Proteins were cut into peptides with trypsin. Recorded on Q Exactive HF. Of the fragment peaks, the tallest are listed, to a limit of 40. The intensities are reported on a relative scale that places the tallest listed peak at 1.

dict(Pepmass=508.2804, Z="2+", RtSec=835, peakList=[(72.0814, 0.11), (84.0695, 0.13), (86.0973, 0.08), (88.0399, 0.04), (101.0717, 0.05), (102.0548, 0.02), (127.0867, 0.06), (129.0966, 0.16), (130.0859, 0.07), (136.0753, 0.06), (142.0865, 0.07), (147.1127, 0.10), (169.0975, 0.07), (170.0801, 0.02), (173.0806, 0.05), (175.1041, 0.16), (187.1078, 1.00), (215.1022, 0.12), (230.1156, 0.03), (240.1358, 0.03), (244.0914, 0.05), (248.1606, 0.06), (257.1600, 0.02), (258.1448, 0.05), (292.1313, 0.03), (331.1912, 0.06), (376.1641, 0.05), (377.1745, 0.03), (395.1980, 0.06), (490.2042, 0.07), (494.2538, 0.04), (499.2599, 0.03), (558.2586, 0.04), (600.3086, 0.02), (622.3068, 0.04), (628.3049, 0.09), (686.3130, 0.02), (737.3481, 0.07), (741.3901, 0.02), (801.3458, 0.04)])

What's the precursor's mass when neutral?
Using (m/z − 1.00728) × 2, the mass is 1014.546 Da.

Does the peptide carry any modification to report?
No, there is none to report.

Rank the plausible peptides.
* RVENELQK | 98%

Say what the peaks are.
y(1) (147.1127), b(4) (499.2599), b(5) (628.3049), b(6) (741.3901), y(1)-NH3 (130.0859), y(2)-H2O (257.1600), y(2)-NH3 (258.1448), a(5) (600.3086), immonium V (72.0814), immonium L/I (86.0973), immonium Q (101.0717), immonium E (102.0548)